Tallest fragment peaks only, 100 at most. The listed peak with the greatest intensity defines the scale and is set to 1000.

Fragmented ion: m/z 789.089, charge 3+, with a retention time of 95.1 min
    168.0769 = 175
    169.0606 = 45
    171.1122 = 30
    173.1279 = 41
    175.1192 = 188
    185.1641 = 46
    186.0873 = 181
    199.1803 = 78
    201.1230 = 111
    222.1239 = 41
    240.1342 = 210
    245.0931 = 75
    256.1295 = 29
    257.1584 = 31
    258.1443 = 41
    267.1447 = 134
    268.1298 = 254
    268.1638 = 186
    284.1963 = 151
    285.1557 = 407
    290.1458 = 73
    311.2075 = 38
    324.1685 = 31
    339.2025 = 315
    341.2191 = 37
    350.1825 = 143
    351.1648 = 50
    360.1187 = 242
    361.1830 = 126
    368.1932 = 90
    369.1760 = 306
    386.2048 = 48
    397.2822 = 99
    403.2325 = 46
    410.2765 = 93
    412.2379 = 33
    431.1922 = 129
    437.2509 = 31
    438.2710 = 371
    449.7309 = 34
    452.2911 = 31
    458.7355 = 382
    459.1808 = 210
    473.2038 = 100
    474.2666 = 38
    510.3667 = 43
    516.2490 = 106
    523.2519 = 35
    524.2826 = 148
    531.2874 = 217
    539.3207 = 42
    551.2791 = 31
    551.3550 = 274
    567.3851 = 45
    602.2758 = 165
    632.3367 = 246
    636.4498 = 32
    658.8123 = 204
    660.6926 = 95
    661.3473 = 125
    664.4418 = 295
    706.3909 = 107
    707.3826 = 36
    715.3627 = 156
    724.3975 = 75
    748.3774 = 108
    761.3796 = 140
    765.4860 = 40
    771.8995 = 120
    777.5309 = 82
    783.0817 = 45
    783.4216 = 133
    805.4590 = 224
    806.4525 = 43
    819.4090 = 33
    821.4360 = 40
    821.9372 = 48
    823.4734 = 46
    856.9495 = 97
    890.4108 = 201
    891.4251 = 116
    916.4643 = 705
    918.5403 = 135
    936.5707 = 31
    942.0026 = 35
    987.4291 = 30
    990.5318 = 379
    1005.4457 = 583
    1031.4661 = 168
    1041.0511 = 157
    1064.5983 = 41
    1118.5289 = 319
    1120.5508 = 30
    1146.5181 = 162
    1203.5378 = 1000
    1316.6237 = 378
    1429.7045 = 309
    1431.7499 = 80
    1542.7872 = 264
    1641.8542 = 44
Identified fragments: 1203.5378 (y11) | 916.4643 (y8) | 285.1557 (b3) | 458.7355 (y8++) | 990.5318 (y19++) | 1316.6237 (y12) | 438.2710 (PGLAV internal) | 339.2025 (PGLA internal) | 1429.7045 (y13) | 369.1760 (b4-NH3) | 551.3550 (PGLAVI internal) | 1542.7872 (y14) | 268.1298 (b3-NH3) | 805.4590 (b9-H2O) | 240.1342 (GVT-H2O internal) | 658.8123 (y12++) | 175.1192 (y1) | 268.1638 (PGL internal) | 186.0873 (b2) | 168.0769 (b2-H2O) | 602.2758 (y11++) | 1146.5181 (y10) | 1041.0511 (y20++) | 715.3627 (y13++) | 284.1963 (LAV internal) | 524.2826 (y4) | 918.5403 (b10-H2O) | 267.1447 (b3-H2O) | 783.4216 (prec-NH3+++) | 661.3473 (y5) | 771.8995 (y14++) | 201.1230 (VT internal) | 748.3774 (y6) | 706.3909 (b8-H2O) | 516.2490 (y9++) | 397.2822 (LAVI internal) | 856.9495 (y16++) | 368.1932 (b4-H2O) | 724.3975 (b8) | 386.2048 (b4) | 821.9372 (y15++ iso1) | 823.4734 (b9) | 169.0606 (b2-NH3) | 783.0817 (prec-H2O+++) | 1641.8542 (y15) | 173.1279 (VT-CO internal) | 258.1443 (GVT internal) | 821.4360 (y15++) | 341.2191 (GLAV internal) | 707.3826 (b8-NH3) | 942.0026 (y18++) | 523.2519 (b6-NH3) | 449.7309 (y8-H2O++) | 819.4090 (y7) | 437.2509 (y3) | 257.1584 (a3) | 171.1122 (GL internal) | 256.1295 (TPG internal)
Leading candidate: QGVTPGLAVILIGDDPASHSYVR 99%
Elemental formula: C105H169N29O33
Calculated mass: 2364.2438 Da
Matched intensity: 68%
Bonds covered: 19 of 22
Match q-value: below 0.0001
Species: Bacillus subtilis

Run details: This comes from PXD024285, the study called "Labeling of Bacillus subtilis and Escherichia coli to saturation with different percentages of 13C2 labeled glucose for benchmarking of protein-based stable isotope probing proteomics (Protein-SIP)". Species listed for the study: Escherichia coli and Bacillus subtilis subsp. subtilis 6051-HGW. The sample: strain: ATCC 6051; material: cells; medium: Bacillus minimal medium with glucose; treatment: glucose-2-13C labeling; dose: 0% 13C2 glucose (natural abundance). The digestion used trypsin. The spectra come from Q Exactive Plus, and fragmentation was by HCD.